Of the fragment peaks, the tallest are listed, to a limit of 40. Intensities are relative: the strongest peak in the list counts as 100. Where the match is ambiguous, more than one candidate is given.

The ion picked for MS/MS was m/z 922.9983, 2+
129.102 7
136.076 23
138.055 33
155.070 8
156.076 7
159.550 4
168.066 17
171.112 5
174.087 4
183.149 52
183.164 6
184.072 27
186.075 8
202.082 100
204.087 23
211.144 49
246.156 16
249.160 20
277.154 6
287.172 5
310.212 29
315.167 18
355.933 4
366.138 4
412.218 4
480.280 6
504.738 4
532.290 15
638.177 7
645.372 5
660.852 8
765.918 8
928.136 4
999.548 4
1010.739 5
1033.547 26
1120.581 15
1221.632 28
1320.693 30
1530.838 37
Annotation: 532.290 = y4 | 645.372 = y5 +I | 1033.547 = y8 +PYQ | 1120.581 = y9 +S | 1221.632 = y10 +T | 1320.693 = y11 +V | 660.852 = y11++ | 1530.838 = y13 +PI | 765.918 = y13++ | 202.082 = b2 +(+57.02)-SG | 315.167 = b3 +I | 412.218 = b4 +P | 129.102 = y1-H2O | 184.072 = b2-H2O | 174.087 = a2 | 287.172 = a3 | 171.112 = int. GI | 183.149 = int. IP-CO | 211.144 = int. IP | 310.212 = int. PIV | 136.076 = imm(Y)
Putative peptide: (+57.02)-SGIPIVTSPYQIHFTK, leaning
Neutral mass: 1843.982 Da

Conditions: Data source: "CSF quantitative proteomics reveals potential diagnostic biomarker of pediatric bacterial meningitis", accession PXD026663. The sample was prepared from Homo sapiens. Recorded for this sample: material: cerebrospinal fluid. Digestion protease: trypsin. Data were collected on Q Exactive. The peak lists were processed by MaxQuant, which moves fragments of known charge to their 1+ m/z.